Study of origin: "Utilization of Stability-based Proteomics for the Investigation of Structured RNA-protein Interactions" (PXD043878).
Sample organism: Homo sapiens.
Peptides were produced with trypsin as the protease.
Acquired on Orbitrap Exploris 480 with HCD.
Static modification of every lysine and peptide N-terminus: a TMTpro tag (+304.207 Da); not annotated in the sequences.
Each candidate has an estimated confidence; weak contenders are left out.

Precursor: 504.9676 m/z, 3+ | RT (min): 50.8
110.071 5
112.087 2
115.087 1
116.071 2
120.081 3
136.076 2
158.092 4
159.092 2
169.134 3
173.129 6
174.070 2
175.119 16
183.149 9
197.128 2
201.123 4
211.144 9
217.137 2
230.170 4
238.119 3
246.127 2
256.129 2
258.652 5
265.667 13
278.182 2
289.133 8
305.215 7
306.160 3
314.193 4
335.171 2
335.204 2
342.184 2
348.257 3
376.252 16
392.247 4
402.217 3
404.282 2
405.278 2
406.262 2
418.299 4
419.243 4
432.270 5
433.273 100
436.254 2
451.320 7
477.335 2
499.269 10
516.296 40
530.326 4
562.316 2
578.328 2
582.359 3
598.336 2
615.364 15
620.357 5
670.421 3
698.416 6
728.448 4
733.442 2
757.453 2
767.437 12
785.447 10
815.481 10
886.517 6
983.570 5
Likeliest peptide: AGPPASIVPLMR
Match confidence: 99%
Mods: only the fixed ones | Precursor mass error: -0.6 ppm | Intensity explained: 79% | Protein match: Serine/threonine-protein kinase PAK 4 (PAK4, O96013) | Residues: 575-586 | Taxon: Homo sapiens | Neutral mass: 1511.881 Da
Ions assigned: 175.119 y1 +R; 306.160 y2 +M; 419.243 y3 +L; 516.296 y4 +P; 258.652 y4++; 615.364 y5 +V; 728.448 y6 +I; 815.481 y7 +S; 886.517 y8 +A; 983.570 y9 +P; 376.252 b1 +A; 433.273 b2 +G; 530.326 b3 +P; 698.416 b5 +PA; 785.447 b6 +S; 158.092 y1-NH3; 289.133 y2-NH3; 402.217 y3-NH3; 499.269 y4-NH3; 598.336 y5-NH3; 767.437 b6-H2O; 348.257 a1; 405.278 a2; 670.421 a5; 757.453 a6; 169.134 internal VP-CO; 173.129 internal SI-CO; 183.149 internal PL-CO; 197.128 internal VP; 201.123 internal SI; 211.144 internal PL; 238.119 internal PAS-H2O; 256.129 internal PAS; 342.184 internal PLM; 112.087 imm R-NH3; 305.215 cleaved tag